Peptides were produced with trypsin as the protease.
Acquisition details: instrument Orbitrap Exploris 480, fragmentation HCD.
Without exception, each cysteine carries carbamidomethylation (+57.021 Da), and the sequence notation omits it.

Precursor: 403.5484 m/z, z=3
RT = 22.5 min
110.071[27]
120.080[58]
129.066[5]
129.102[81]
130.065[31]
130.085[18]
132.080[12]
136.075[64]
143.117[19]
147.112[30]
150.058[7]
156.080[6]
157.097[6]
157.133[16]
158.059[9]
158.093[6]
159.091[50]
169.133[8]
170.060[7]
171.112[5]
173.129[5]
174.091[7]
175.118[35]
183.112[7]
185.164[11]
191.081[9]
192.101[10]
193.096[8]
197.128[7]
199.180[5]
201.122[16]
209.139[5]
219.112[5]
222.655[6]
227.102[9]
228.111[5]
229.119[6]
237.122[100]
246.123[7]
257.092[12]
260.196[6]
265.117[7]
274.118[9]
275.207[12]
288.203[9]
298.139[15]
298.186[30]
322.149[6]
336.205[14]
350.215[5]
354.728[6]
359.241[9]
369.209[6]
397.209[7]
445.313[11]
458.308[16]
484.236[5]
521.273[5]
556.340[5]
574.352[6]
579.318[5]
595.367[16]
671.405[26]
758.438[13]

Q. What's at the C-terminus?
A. K = lysine.

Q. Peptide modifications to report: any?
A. Modifications to report: none.

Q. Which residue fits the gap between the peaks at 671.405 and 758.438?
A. Gap 87.033: serine (S), residue mass 87.032.

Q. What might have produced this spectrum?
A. TYWSPEAVKK (99%)

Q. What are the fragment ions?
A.
mz,ion
129.102,y1-H2O
130.085,y1-NH3
136.075,imm. Y
147.112,y1
159.091,imm. W
237.122,a2
265.117,b2
275.207,y2
298.139,int(PEA)
336.205,y6^2
397.209,int(PEAV)
445.313,y4
556.340,y5-H2O
574.352,y5
671.405,y6
758.438,y7

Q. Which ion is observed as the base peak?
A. m/z 237.122 = a2; the first 2 residues (TY), charge 1+, minus CO.

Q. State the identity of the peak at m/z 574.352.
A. m/z 574.352 is identified as y5, representing the last 5 residues (EAVKK), charge 1+.